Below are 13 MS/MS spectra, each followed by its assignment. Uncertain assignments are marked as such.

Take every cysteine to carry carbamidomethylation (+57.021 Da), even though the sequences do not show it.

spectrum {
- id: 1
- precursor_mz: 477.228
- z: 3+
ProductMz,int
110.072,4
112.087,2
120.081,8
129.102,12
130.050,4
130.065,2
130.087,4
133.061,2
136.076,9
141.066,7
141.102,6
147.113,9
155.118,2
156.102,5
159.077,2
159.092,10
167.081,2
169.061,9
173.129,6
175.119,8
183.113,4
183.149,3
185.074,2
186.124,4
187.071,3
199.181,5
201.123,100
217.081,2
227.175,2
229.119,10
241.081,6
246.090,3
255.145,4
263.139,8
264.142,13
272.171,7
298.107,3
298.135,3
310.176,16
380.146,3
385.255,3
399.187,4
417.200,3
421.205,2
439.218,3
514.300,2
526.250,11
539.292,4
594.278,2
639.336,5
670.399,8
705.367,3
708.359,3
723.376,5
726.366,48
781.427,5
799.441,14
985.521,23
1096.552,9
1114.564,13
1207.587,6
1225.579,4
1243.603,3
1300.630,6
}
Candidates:
#1 EGEEWERELPR	0.99
PTMs: none
Formula: C61H92N18O22
Bond coverage: 10 of 10
Observed mass: 1428.662 Da
Assigned peaks:
985.521	y7
799.441	y6
1114.564	y8
159.092	Imm-W
169.061	b2-H2O
1096.552	y8-H2O
175.119	y1
670.399	y5
272.171	y2
1300.630	y10
781.427	y6-H2O
255.145	y2-NH3
1243.603	y9
298.107	b3-H2O
385.255	y3
187.071	b2
514.300	y4
159.077	a2
112.087	Imm-R-NH3

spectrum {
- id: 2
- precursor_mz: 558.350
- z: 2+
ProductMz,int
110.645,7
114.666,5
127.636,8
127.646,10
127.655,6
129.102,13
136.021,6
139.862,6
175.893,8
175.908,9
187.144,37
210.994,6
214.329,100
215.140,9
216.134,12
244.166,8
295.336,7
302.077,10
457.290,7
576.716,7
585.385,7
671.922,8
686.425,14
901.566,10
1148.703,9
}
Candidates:
#1 TISKTKGRPK	0.99
PTMs: none
Formula: C48H90N16O14
Bond coverage: 5 of 9
Observed mass: 1114.685 Da
Assigned peaks:
187.144	a2
686.425	y6
129.102	y1-H2O
901.566	y8
215.140	b2
244.166	y2
585.385	y5
457.290	y4

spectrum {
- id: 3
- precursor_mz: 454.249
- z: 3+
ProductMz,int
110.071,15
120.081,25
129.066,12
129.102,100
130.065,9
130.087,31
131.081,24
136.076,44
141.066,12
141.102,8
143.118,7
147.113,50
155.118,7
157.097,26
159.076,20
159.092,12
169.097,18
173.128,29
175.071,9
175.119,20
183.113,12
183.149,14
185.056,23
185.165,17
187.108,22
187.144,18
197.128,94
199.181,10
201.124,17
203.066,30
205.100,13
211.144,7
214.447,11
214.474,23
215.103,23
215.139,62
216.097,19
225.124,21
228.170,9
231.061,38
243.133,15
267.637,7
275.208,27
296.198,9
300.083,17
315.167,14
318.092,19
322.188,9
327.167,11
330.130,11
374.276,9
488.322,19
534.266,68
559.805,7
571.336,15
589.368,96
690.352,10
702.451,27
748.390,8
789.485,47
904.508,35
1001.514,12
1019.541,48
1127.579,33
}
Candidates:
#1 ELVDDSITNVKK	0.99
PTMs: none
Formula: C58H101N15O22
Bond coverage: 10 of 11
Observed mass: 1359.725 Da
Assigned peaks:
129.102	y1-H2O
589.368	y5
215.139	a2
147.113	y1
1019.541	y9
789.485	y7
904.508	y8
130.087	y1-NH3
702.451	y6
275.208	y2
225.124	b2-H2O
318.092	int. DDS
488.322	y4
300.083	int. DDS-H2O
243.133	b2
315.167	int. TNV
1001.514	y9-H2O
330.130	int. VDD
374.276	y3
559.805	y10++

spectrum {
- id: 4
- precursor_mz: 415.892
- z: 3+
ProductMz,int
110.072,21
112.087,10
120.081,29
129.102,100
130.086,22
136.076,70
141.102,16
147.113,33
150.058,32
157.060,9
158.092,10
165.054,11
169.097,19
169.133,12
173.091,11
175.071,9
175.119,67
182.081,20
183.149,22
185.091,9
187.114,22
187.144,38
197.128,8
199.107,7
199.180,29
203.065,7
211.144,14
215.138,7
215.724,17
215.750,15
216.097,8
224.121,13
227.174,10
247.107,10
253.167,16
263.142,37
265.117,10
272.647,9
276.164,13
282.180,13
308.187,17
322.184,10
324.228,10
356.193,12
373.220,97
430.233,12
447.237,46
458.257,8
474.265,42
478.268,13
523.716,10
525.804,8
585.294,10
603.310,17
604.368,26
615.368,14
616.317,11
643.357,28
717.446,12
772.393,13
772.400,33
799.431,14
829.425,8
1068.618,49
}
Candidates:
#1 REAASKEDLAR	0.75
#2 other	0.25
Observed mass: 1244.654 Da
Assigned peaks:
175.119	y1
474.265	y4
643.357	b6
603.310	y5
772.393	b7
322.184	b6++
112.087	Imm-R-NH3
158.092	y1-NH3
585.294	y5-H2O

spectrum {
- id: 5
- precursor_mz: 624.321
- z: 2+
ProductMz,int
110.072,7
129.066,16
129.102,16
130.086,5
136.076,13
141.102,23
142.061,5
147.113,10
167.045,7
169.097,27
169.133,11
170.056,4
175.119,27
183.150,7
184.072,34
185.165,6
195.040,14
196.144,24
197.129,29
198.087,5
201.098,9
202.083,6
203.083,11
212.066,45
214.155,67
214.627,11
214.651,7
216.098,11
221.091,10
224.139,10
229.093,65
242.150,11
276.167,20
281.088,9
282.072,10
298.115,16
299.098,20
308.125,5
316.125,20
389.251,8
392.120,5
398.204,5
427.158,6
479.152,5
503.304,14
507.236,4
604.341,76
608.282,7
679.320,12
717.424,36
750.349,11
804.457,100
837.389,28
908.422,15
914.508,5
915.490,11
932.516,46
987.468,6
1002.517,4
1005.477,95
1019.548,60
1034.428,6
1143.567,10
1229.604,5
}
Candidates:
#1 NNSQSITNITR	0.99
PTMs: none
Formula: C49H86N18O20
Bond coverage: 8 of 10
Observed mass: 1246.627 Da
Assigned peaks:
804.457	y7
604.341	y5
229.093	b2
1019.548	y9
932.516	y8
212.066	b2-NH3
717.424	y6
184.072	int. NS-H2O
175.119	y1
276.167	y2
316.125	b3
299.098	b3-NH3
298.115	b3-H2O
216.098	int. SQ
915.490	y8-NH3
201.098	a2
389.251	y3
202.083	int. NS
427.158	b4-NH3
198.087	int. SQ-H2O
914.508	y8-H2O
1002.517	y9-NH3

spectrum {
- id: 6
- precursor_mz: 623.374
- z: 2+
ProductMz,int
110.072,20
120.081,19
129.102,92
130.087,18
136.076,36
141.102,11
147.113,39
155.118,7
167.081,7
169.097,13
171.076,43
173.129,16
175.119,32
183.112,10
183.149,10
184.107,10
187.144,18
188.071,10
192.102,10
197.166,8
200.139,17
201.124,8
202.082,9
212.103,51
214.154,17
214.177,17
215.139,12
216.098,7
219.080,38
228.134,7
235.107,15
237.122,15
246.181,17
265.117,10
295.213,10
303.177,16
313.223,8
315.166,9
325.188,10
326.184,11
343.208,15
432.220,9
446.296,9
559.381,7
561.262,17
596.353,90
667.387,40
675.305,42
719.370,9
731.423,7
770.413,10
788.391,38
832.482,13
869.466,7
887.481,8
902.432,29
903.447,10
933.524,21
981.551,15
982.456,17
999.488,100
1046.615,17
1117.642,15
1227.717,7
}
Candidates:
#1 KALTTGDISLVK	0.99
PTMs: none
Formula: C55H100N14O18
Bond coverage: 10 of 11
Observed mass: 1244.733 Da
Assigned peaks:
129.102	y1-H2O
147.113	y1
933.524	y9
130.087	y1-NH3
200.139	b2
246.181	y2
1046.615	y10
1117.642	y11
832.482	y8
295.213	b3-H2O
183.112	b2-NH3
446.296	y4
887.481	b9
313.223	b3
731.423	y7
869.466	b9-H2O
559.381	y5

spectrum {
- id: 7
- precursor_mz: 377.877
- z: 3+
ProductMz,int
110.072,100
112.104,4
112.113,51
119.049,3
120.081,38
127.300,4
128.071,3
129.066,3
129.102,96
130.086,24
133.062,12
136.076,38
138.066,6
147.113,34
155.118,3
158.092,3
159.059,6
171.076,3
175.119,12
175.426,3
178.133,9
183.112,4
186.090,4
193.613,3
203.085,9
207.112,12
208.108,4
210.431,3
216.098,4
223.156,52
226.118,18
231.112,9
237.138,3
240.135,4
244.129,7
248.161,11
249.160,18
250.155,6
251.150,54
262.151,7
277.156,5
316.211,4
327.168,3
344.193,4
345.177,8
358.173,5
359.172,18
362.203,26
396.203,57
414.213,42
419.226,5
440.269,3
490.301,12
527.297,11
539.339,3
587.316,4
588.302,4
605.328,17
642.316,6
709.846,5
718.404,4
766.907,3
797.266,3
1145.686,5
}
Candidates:
#1 HIYIDKNTK	0.99
PTMs: none
Formula: C51H82N14O15
Bond coverage: 7 of 8
Observed mass: 1130.609 Da
Assigned peaks:
110.072	Imm-H
129.102	y1-H2O
396.203	b3-H2O
251.150	b2
223.156	a2
414.213	b3
136.076	Imm-Y
147.113	y1
362.203	y3
130.086	y1-NH3
249.160	int. IY-CO
605.328	y5
490.301	y4
248.161	y2
527.297	b4
345.177	y3-NH3
244.129	int. DK
642.316	b5
277.156	int. IY
358.173	int. DKN
587.316	y5-H2O
588.302	y5-NH3
344.193	y3-H2O
216.098	int. NT
718.404	y6
237.138	y4-NH3++

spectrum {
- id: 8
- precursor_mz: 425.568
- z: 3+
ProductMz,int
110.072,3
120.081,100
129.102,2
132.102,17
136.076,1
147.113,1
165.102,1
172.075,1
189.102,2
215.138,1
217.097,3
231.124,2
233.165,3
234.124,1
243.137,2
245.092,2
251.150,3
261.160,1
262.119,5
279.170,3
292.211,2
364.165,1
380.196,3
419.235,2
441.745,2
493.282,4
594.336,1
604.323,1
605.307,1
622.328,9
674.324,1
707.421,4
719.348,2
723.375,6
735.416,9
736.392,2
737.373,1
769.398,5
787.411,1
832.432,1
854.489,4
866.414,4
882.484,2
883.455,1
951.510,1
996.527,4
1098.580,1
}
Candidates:
#1 QHPIQIFYTK	0.35
#2 other	0.65
Observed mass: 1273.682 Da
Assigned peaks:
120.081	Imm-F
110.072	Imm-H
233.165	int. IF-CO
129.102	y1-H2O
261.160	int. IF
136.076	Imm-Y
147.113	y1
604.323	b5

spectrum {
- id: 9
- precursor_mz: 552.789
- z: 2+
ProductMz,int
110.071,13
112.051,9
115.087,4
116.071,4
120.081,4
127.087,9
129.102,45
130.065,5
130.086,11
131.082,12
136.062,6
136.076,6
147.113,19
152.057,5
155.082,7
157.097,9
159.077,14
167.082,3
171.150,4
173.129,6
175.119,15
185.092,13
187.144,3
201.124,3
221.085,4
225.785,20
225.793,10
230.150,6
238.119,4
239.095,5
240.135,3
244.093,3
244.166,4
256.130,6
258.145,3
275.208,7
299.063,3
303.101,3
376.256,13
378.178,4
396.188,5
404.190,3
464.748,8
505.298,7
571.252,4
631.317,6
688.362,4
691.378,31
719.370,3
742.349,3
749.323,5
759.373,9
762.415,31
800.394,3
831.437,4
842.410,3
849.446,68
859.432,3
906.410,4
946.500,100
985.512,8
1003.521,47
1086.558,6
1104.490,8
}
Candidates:
#1 TGPSAWETKK	0.99
PTMs: none
Formula: C49H77N13O16
Bond coverage: 9 of 9
Observed mass: 1103.563 Da
Assigned peaks:
946.500	y8
849.446	y7
1003.521	y9
129.102	y1-H2O
691.378	y5
762.415	y6
147.113	y1
159.077	b2
376.256	y3
185.092	int. PS
131.082	a2
130.086	y1-NH3
157.097	int. PS-CO
127.087	int. GP-CO
985.512	y9-H2O
464.748	y8-H2O++
275.208	y2
505.298	y4
155.082	int. GP
230.150	int. TK
256.130	b3
396.188	b5-H2O
831.437	y7-H2O
238.119	b3-H2O
571.252	int. PSAWE
167.082	int. PS-H2O

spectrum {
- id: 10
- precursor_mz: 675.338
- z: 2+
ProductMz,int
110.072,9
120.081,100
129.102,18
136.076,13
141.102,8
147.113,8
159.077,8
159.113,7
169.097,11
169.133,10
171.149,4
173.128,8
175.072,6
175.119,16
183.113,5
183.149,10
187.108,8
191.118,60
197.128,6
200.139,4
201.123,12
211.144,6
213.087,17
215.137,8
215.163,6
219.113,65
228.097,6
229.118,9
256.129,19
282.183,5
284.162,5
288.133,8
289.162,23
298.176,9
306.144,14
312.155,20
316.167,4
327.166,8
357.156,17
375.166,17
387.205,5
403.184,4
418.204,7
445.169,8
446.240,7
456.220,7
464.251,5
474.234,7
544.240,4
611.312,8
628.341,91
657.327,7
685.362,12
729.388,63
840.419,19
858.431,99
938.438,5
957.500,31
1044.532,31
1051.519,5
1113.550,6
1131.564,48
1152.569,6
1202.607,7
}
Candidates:
#1 FASSVETPIENR	0.99
PTMs: none
Formula: C58H92N16O21
Bond coverage: 10 of 11
Observed mass: 1348.661 Da
Assigned peaks:
120.081	Imm-F
858.431	y7
628.341	y5
219.113	b2
729.388	y6
191.118	a2
1131.564	y10
957.500	y8
1044.532	y9
289.162	y2
840.419	y7-H2O
375.166	b4-H2O
175.119	y1
306.144	b3
201.123	int. VE-CO
169.097	int. SV-H2O
183.149	int. PI-CO
229.118	int. VE
611.312	y5-NH3
288.133	b3-H2O
159.077	int. AS
187.108	int. SV
1202.607	y11
418.204	y3
474.234	b5-H2O
159.113	int. SV-CO
1113.550	y10-H2O
211.144	int. PI
175.072	int. SS
403.184	int. SSVE

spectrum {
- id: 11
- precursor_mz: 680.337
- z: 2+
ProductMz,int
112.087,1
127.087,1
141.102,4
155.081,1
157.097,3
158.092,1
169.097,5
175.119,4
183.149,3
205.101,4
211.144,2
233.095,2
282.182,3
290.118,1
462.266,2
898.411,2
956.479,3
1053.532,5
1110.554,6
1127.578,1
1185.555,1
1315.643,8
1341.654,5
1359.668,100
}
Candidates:
#1 (-17.03)-QLRCIDEISSR	0.60
#2 other	0.40
Observed mass: 1358.659 Da
Assigned peaks:
1359.668	parent
175.119	y1
462.266	y4
898.411	b7
158.092	y1-NH3
112.087	Imm-R-NH3
1185.555	b10

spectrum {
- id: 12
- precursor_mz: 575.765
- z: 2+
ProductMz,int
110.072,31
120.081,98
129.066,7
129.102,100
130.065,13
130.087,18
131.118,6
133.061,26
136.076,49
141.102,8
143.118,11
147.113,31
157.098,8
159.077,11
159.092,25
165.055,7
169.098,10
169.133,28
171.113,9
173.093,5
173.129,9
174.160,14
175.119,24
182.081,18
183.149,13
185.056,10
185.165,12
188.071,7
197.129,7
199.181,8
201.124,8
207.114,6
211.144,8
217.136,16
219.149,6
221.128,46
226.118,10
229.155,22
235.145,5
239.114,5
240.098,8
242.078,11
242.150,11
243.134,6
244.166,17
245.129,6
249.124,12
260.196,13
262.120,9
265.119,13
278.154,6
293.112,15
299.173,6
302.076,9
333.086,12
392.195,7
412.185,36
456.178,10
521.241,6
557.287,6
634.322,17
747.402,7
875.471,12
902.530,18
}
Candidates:
#1 DCGAILENMK	0.90
PTMs: only the fixed ones
Formula: C46H79N13O17S2
Bond coverage: 8 of 9
Observed mass: 1149.515 Da
Assigned peaks:
129.102	y1-H2O
147.113	y1
130.087	y1-NH3
634.322	y5
333.086	b3
875.471	y8
747.402	y6
392.195	y3
278.154	y2
521.241	y4

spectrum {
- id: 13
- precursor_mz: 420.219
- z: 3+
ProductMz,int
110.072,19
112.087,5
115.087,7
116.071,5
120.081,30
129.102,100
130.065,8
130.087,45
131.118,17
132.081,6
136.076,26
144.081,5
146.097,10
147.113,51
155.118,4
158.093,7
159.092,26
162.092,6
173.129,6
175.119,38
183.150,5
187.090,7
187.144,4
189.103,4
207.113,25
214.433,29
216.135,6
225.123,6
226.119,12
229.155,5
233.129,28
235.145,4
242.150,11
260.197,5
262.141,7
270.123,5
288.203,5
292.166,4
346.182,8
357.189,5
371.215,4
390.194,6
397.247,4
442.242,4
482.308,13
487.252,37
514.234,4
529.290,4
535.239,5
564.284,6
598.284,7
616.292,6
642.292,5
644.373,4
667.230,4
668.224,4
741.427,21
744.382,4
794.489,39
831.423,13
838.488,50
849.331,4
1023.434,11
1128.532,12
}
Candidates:
#1 IQWSKEPQDK	0.99
PTMs: none
Formula: C56H87N15O18
Bond coverage: 8 of 9
Observed mass: 1257.635 Da
Assigned peaks:
129.102	y1-H2O
147.113	y1
130.087	y1-NH3
487.252	y4
159.092	Imm-W
831.423	y7
1128.532	y9-NH3
242.150	b2
187.090	y3-NH3++
262.141	y2
598.284	y5-H2O
564.284	y9-H2O++
225.123	b2-NH3
616.292	y5
390.194	y3
744.382	y6

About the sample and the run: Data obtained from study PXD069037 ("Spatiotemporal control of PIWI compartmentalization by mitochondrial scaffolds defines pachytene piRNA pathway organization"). The sample analysed here came from Mus musculus. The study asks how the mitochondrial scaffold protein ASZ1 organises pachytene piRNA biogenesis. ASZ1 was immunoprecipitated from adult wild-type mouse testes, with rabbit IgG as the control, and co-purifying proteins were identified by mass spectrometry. Protein digestion was performed with trypsin. Run on Q Exactive. Processing: isotope clusters collapsed and converted to charge 1; other peaks left as measured.